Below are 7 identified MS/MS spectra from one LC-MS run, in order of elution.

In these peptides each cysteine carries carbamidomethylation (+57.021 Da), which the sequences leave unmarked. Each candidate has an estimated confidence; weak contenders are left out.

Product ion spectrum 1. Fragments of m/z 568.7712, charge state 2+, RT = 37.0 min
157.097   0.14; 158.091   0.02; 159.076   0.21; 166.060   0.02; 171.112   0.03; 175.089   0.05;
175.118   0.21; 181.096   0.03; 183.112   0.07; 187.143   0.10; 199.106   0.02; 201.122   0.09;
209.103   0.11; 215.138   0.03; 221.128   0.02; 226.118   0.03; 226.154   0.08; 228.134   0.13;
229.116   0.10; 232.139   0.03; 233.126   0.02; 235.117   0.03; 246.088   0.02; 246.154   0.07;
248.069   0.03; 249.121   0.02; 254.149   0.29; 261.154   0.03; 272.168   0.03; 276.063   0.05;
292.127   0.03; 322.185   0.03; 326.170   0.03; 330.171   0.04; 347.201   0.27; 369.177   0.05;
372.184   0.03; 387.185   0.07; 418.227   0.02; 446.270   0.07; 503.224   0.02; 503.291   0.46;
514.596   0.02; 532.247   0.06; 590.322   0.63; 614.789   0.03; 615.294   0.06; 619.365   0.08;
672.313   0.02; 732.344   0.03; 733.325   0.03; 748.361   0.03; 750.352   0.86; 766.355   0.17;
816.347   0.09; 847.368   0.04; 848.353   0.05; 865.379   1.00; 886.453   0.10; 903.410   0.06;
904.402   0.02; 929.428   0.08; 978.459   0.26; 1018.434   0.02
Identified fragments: 175.118 y(1) +R, 246.154 y(2) +A, 347.201 y(3) +T, 446.270 y(4) +V, 503.291 y(5) +G, 590.322 y(6) +S, 750.352 y(7) +C, 865.379 y(8) +D, 978.459 y(9) +L, 159.076 b(2) +GT, 387.185 b(4) +LD, 158.091 y(1)-NH3, 732.344 y(7)-H2O, 733.325 y(7)-NH3, 847.368 y(8)-H2O, 848.353 y(8)-NH3, 254.149 b(3)-H2O, 369.177 b(4)-H2O, 157.097 internal GV, 183.112 internal VT-H2O, 187.143 internal TL-CO, 201.122 internal VT, 215.138 internal TL, 229.116 internal LD, 248.069 internal CS, 276.063 internal DC
Proposed peptides:
1. GTLDCSGVTAR, probability 0.99
PTMs: only the fixed ones; Chemical formula: C44H77N15O18S

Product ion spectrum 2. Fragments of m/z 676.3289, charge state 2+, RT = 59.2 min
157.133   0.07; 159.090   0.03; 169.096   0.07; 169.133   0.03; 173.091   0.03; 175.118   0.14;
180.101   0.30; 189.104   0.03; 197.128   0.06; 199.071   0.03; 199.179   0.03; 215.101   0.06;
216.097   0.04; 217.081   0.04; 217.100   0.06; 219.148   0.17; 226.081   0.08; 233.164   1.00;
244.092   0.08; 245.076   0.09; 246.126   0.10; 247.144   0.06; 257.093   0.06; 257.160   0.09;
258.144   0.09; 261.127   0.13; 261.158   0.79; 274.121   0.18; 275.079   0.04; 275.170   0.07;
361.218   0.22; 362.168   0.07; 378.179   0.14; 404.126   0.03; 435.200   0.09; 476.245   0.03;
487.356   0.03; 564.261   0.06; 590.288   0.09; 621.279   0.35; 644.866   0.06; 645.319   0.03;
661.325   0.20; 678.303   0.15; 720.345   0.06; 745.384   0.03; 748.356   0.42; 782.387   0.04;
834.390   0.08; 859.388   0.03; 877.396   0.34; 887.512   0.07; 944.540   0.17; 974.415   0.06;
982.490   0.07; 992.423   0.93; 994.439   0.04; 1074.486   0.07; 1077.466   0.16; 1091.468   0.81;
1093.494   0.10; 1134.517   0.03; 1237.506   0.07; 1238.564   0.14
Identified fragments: 175.118 y(1) +R, 361.218 y(3) +SV, 476.245 y(4) +D, 590.288 y(5) +N, 661.325 y(6) +A, 748.356 y(7) +S, 877.396 y(8) +E, 992.423 y(9) +D, 1238.564 y(11) +FV, 261.158 b(2) +IF, 257.160 y(2)-NH3, 859.388 b(8)-NH3, 974.415 b(9)-NH3, 233.164 a(2), 199.071 internal ES-H2O, 215.101 internal VD, 217.081 internal ES, 219.148 internal FV-CO, 245.076 internal DE, 247.144 internal FV, 362.168 internal FVD
Proposed peptides:
1. IFVDESANDSVR, probability 0.99
PTMs: none; Chemical formula: C57H90N16O22

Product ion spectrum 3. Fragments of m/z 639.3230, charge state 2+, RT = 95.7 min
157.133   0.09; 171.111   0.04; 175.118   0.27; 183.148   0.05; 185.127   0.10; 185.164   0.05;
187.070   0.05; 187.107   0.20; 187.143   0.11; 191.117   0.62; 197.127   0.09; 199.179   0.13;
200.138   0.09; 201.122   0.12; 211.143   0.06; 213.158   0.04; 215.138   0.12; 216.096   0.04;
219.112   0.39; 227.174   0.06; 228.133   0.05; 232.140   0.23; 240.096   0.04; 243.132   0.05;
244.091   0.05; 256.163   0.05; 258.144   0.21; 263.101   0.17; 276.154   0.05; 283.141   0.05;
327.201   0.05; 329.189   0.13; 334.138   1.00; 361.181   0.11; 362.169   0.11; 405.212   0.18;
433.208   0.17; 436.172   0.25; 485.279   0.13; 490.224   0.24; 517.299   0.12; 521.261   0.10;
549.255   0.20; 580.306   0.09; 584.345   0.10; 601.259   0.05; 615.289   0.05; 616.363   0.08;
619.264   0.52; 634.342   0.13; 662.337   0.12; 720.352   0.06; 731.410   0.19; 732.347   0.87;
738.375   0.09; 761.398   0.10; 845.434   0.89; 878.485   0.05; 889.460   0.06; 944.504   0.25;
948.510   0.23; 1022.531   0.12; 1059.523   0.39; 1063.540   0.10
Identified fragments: 175.118 y(1) +R, 232.140 y(2) +G, 361.181 y(3) +E, 490.224 y(4) +E, 619.264 y(5) +E, 732.347 y(6) +I, 845.434 y(7) +L, 944.504 y(8) +V, 1059.523 y(9) +D, 219.112 b(2) +AF, 334.138 b(3) +D, 433.208 b(4) +V, 601.259 y(5)-H2O, 521.261 y(9)-H2O++, 191.117 a(2), 405.212 a(4), 185.164 internal VL-CO, 187.070 internal EG, 199.179 internal LI-CO, 213.158 internal VL, 215.138 internal IE-CO, 227.174 internal LI, 243.132 internal IE, 263.101 internal FD, 362.169 internal FDV
Proposed peptides:
1. AFDVLIEEEGR, probability 0.99
PTMs: none; Chemical formula: C56H88N14O20

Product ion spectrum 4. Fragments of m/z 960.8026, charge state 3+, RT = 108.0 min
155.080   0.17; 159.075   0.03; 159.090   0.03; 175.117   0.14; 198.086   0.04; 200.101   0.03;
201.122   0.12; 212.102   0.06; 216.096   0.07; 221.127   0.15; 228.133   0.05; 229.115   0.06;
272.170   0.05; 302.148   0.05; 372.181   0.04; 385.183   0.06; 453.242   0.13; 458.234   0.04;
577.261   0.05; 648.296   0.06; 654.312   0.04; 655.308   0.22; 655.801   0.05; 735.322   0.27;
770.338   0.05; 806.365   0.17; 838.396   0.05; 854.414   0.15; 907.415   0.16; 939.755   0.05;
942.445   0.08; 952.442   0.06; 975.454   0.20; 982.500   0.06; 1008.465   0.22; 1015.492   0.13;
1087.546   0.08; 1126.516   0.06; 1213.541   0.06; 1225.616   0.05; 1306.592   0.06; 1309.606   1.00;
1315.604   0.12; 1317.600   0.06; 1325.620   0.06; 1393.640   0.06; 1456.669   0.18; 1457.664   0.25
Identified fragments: 175.117 y(1) +R, 577.261 y(5), 648.296 y(6) +A, 735.322 y(7) +S, 806.365 y(8) +A, 907.415 y(9) +T, 1008.465 y(10) +T, 1309.606 y(13) +PGF, 655.308 y(13)++, 1456.669 y(14) +F, 200.101 b(3) +GAA, 453.242 b(6) +PGV, 654.312 b(8) +SN, 854.414 b(10) +SL, 982.500 b(12) +GA, 1325.620 b(16), 155.080 internal PG, 159.075 internal AS, 198.086 internal SQ-H2O, 201.122 internal SL, 216.096 internal SQ, 228.133 internal QV, 302.148 internal FPG, 1457.664 y(14) iso1
Proposed peptides:
1. GAAPGVSNSLGAAGSQVFPGFTTASASNNSR, probability 0.90
PTMs: none; Chemical formula: C121H190N38O44

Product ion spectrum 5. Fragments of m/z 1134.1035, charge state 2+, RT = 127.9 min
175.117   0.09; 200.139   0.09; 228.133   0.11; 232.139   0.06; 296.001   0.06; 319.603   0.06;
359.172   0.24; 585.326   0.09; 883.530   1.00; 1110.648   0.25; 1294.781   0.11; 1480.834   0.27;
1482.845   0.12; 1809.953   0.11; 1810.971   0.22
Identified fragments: 175.117 y(1) +R, 232.139 y(2) +G, 883.530 y(9), 1110.648 y(11) +QV, 1294.781 y(13) +AI, 1480.834 y(15) +GE, 1809.953 y(18) +NNT, 228.133 b(2) +NL, 359.172 b(3) +M, 200.139 a(2), 1810.971 y(18) iso1
Proposed peptides:
1. NLMVNNTGEAIQVPVGLATLGR, probability 0.90
PTMs: none; Chemical formula: C97H167N29O31S

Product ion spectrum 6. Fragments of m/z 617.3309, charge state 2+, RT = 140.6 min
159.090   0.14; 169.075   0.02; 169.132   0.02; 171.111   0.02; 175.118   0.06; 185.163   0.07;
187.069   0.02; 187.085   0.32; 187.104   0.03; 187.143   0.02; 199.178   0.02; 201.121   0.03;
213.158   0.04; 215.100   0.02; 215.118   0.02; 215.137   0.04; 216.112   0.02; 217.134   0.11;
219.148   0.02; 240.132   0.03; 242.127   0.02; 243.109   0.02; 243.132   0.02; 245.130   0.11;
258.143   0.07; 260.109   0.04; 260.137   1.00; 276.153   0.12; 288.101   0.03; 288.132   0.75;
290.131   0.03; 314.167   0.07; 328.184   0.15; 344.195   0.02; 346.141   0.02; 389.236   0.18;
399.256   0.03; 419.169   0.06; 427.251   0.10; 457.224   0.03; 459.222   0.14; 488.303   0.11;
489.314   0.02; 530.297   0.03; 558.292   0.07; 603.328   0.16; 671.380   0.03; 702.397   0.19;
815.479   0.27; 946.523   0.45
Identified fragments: 276.153 y(2) +EK, 389.236 y(3) +L, 488.303 y(4) +V, 603.328 y(5) +D, 702.397 y(6) +V, 815.479 y(7) +L, 946.523 y(8) +M, 288.132 b(2) +TW, 419.169 b(3) +M, 258.143 y(2)-H2O, 558.292 y(9)-NH3++, 260.137 a(2), 185.163 internal LV-CO, 213.158 internal LV, 215.100 internal VD, 215.137 internal LE-CO, 217.134 internal ML-CO, 243.132 internal LE, 245.130 internal ML, 314.167 internal VDV, 328.184 internal LVD, 344.195 internal MLV, 427.251 internal LVDV, 457.224 internal DVLE, 459.222 internal MLVD, 159.090 Imm-W
Proposed peptides:
1. TWMLVDVLEK, probability 0.99
PTMs: none; Chemical formula: C57H92N12O16S

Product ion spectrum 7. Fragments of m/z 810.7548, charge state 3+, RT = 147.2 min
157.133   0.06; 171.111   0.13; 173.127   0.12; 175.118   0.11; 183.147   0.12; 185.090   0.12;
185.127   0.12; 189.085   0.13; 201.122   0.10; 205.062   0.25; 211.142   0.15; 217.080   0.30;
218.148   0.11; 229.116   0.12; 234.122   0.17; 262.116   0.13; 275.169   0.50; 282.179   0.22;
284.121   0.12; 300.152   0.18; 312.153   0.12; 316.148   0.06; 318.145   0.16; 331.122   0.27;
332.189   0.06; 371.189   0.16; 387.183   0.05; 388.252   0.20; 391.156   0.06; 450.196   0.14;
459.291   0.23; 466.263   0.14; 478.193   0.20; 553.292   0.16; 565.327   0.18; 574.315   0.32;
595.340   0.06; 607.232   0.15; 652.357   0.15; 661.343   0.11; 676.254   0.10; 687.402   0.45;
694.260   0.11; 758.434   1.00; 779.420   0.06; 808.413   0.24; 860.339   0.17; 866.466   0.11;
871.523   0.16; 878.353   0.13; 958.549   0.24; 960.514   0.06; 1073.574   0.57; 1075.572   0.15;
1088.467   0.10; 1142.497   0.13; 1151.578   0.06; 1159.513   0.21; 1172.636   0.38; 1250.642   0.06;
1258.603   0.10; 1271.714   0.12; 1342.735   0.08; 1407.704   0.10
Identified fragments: 218.148 y(2) +AK, 275.169 y(3) +G, 388.252 y(4) +I, 459.291 y(5) +A, 574.315 y(6) +D, 687.402 y(7) +I, 758.434 y(8) +A, 871.523 y(9) +I, 958.549 y(10) +S, 1073.574 y(11) +D, 1172.636 y(12) +V, 1271.714 y(13) +V, 1342.735 y(14) +A, 217.080 b(2) +SE, 331.122 b(3) +N, 478.193 b(4) +F, 607.232 b(5) +E, 694.260 b(6) +S, 878.353 b(8) +PS, 1088.467 b(10) +PL, 1159.513 b(11) +A, 1258.603 b(12) +V, 201.122 y(2)-NH3, 676.254 b(6)-H2O, 860.339 b(8)-H2O, 1142.497 b(11)-NH3, 189.085 a(2), 450.196 a(4), 157.133 internal LA-CO, 171.111 internal AV, 183.147 internal PL-CO, 185.090 internal SP, 185.127 internal LA, 211.142 internal PL, 229.116 internal ID, 234.122 internal NF-CO, 262.116 internal NF, 282.179 internal PLA, 300.152 internal AID, 316.148 internal DSI, 371.189 internal AIDA, 387.183 internal DSIA, 391.156 internal ENF, 466.263 internal PSPLA, 565.327 internal PSPLAV, 595.340 internal PLAVVD
Proposed peptides:
1. SENFESPSPLAVVDSIAIDAIGAK, probability 0.99
PTMs: none; Chemical formula: C107H172N26O38

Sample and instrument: The proteins were cleaved with trypsin. The experiment used Q Exactive as its mass spectrometer.